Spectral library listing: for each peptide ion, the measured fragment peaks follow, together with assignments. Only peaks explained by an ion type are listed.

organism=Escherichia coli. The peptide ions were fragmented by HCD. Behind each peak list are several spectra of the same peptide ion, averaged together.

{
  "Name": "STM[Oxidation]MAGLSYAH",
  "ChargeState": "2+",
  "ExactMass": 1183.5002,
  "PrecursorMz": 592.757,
  "mzs": [136.076,156.077,161.092,171.077,189.087,209.104,227.115,242.150,258.145,272.124,318.112,336.122,350.119,390.175,467.160,477.210,590.292,647.316,718.354,849.393,932.432],
  "intensities": [212,999,118,45,96,77,398,39,45,87,134,213,99,152,34,235,43,279,264,155,36],
  "ion": ["Y immonium","y1","a2","b2-H2O","b2","y2-H2O","y2","AGL internal","GLS internal","b3-CH4SO","b3-H2O","b3","M[Oxidation]MA internal","y3","b4","y4","y5","y6","y7","y8","y9-CH4SO"]
}
Confidence: 0.99

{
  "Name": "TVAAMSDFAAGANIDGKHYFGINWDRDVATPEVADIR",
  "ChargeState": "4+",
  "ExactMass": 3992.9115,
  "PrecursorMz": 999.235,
  "mzs": [288.203,315.202,325.188,343.198,344.196,671.356,671.862,799.423,853.760,971.499,1010.502,1034.191,1037.516,1057.864,1106.881,1119.051,1119.558,1145.222,1168.564,1174.235,1187.597,1217.910,1218.241,1241.587,1260.604,1265.265,1280.152,1337.656],
  "intensities": [999,53,93,315,36,100,104,79,67,120,256,258,124,191,218,153,242,161,114,398,260,191,479,238,88,258,253,134],
  "ion": ["y2","a4","b4-H2O","b4","b4 isotope","y12 2+","y12 2+ isotope","y7","y22 3+","y9","y27 3+","y28 3+","y18 2+","y29 3+","y30 3+","y19 2+","b22 2+","y31 3+","y11-NH3","b33 3+","y20 2+","y33 3+","y33 3+ isotope","y34 3+","b24-H2O 2+","y35 3+","y22 2+","y23 2+"]
}
Confidence: 0.99